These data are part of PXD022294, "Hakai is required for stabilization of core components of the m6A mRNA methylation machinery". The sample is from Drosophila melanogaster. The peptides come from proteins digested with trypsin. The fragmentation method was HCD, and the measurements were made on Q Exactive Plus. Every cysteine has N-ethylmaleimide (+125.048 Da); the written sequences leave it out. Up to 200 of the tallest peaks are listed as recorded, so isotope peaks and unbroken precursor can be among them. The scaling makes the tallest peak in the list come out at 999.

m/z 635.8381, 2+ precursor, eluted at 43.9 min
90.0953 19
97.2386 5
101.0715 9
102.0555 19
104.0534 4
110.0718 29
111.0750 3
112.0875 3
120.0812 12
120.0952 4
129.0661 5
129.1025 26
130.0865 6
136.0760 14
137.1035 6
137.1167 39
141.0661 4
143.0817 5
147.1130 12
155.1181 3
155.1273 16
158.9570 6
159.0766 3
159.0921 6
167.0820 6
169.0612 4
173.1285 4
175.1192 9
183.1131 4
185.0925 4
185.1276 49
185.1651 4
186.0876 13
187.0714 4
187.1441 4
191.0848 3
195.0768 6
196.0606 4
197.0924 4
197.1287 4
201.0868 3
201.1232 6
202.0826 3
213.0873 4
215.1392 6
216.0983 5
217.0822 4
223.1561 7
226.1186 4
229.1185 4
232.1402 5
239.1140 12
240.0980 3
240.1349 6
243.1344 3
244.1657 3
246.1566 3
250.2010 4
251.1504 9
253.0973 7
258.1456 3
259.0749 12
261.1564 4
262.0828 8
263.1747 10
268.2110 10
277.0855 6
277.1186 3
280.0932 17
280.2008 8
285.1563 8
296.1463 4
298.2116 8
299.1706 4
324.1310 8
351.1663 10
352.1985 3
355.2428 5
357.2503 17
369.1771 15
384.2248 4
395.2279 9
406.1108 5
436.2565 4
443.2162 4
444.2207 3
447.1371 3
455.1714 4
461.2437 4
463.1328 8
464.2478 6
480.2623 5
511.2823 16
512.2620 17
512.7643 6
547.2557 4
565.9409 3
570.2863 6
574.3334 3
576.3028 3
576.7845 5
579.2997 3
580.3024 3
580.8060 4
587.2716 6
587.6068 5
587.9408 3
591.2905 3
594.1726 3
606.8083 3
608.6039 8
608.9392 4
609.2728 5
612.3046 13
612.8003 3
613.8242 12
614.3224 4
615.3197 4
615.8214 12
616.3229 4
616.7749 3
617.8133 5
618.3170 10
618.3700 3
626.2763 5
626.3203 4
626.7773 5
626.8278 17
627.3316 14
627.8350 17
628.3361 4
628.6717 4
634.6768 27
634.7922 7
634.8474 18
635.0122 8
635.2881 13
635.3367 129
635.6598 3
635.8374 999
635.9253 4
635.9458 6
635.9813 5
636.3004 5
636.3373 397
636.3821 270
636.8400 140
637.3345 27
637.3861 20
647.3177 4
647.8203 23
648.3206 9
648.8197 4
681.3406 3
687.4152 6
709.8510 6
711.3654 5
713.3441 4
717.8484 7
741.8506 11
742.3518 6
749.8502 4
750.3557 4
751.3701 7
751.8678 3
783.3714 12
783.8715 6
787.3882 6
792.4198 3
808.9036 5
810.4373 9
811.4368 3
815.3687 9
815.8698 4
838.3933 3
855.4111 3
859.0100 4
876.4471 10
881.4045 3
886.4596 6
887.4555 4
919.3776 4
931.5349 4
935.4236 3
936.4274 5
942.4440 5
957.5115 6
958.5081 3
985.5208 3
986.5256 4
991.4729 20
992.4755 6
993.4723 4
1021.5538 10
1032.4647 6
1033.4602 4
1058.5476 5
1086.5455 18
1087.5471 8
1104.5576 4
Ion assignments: 185.1276 is y1, 461.2437 is y3, 876.4471 is y7, 991.4729 is y8, 579.2997 is y9 2+, 280.2008 is b2, 395.2279 is b3, 711.3654 is b6, 810.4373 is b7, 957.5115 is b8, 1086.5455 is b9, 570.2863 is y9-H2O 2+, 263.1747 is b2-NH3, 580.3024 is b5-NH3, 792.4198 is b7-H2O, 1058.5476 is a9, 626.8278 is parent-H2O 2+, 635.8374 is parent 2+, 102.0555 is Imm-E, 120.0812 is Imm-F, 627.3316 is parent-H2O 2+ iso1, 627.8350 is parent-H2O 2+ iso2, 628.3361 is parent-H2O 2+ iso3, 811.4368 is b7 iso1, 958.5081 is b8 iso1, 992.4755 is y8 iso1, 993.4723 is y8 iso2, 1087.5471 is b9 iso1
Candidate: LR(+10.01)DTTNVFER(+10.01), 99%
Mods: a heavy SILAC label on R2 and a heavy SILAC label on R10
Chemical formula: C41[13C]12H87N9[15N]8O18
Calculated monoisotopic mass: 1269.6580 Da
Explained intensity: 38%
From protein: Nuclear pore complex protein Nup58 (Nup58, Q9VDV3)
Position in protein: 492-501
Organism: Drosophila melanogaster
Measured neutral mass: 1269.662 Da